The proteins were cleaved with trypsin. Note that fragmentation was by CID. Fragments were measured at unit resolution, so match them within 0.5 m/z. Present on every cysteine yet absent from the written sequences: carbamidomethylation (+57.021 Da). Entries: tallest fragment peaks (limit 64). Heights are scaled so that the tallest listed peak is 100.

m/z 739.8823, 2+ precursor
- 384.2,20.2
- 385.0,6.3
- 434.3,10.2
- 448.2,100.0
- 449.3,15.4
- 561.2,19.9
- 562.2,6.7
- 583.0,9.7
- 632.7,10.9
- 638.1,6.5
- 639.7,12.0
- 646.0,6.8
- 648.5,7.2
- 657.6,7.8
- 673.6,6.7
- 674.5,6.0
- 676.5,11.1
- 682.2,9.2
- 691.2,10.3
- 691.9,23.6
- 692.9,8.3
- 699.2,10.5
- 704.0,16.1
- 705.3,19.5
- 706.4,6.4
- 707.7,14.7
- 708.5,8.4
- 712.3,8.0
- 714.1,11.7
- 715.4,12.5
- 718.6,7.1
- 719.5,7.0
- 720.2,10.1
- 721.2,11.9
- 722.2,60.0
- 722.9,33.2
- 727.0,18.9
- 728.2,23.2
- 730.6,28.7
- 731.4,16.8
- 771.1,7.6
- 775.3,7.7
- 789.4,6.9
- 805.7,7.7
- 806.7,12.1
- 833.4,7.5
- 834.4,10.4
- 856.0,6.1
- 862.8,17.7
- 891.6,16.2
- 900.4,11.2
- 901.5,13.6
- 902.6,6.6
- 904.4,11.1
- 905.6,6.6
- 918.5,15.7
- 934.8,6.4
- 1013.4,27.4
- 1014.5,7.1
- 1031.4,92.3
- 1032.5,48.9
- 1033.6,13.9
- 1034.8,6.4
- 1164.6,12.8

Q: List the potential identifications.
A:
1) FGLEGAETLIPGM[+15.9949]K, secure, 98%

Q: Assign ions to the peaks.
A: 448.2 [y4] | 561.2 [y5] | 775.3 [y7] | 904.4 [y8] | 1032.5 [y10] | 918.5 [b9] | 1031.4 [b10] | 900.4 [b9-H2O] | 1013.4 [b10-H2O] | 449.3 [y4 isotope] | 562.2 [y5 isotope] | 905.6 [y8 isotope] | 1033.6 [y10 isotope]

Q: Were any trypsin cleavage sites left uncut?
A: The peptide contains none.

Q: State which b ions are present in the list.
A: b9 and b10.